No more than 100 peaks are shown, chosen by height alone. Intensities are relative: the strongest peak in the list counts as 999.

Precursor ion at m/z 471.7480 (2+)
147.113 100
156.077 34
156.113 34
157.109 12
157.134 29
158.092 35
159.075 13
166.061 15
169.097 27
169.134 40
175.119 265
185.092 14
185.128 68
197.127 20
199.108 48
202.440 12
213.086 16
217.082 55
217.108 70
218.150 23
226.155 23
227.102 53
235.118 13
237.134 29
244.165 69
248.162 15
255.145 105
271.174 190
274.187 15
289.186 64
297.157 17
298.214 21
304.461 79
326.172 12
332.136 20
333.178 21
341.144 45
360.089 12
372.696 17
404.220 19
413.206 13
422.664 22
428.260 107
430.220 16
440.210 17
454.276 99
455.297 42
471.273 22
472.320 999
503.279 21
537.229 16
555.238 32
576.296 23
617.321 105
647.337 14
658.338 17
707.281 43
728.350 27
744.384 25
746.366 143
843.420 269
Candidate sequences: {"VPENVDAAK": 0.99}
Mods: none
Molecular formula: C40H67N11O15
Calculated mass: 941.4818 Da
Mass error: -0.4 ppm
Share of listed intensity explained: 30%
Backbone bonds with an ion: 8 of 8
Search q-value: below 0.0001
From protein: NBAS subunit of NRZ tethering complex (NBAS, A2RRP1)
Position in protein: 592-600
Neutral mass: 941.481 Da
Ion assignments: y1 (147.113) | y2 (218.150) | y3 (289.186) | y4 (404.220) | y5 (503.279) | y6 (617.321) | y7 (746.366) | y8 (843.420) | b2 (197.127) | b3 (326.172) | b4 (440.210) | y3-H2O (271.174) | y7-H2O (728.350) | y8-H2O^2 (413.206) | a2 (169.134) | internal-PEN (341.144) | internal-PENVD (555.238)

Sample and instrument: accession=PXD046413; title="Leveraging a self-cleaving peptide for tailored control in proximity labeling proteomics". The sample was obtained from Homo sapiens. The proteins were cleaved with trypsin. The peptides were measured on Q Exactive HF. Multiply charged fragments may be listed at their singly charged m/z, since the data were charge-deconvoluted.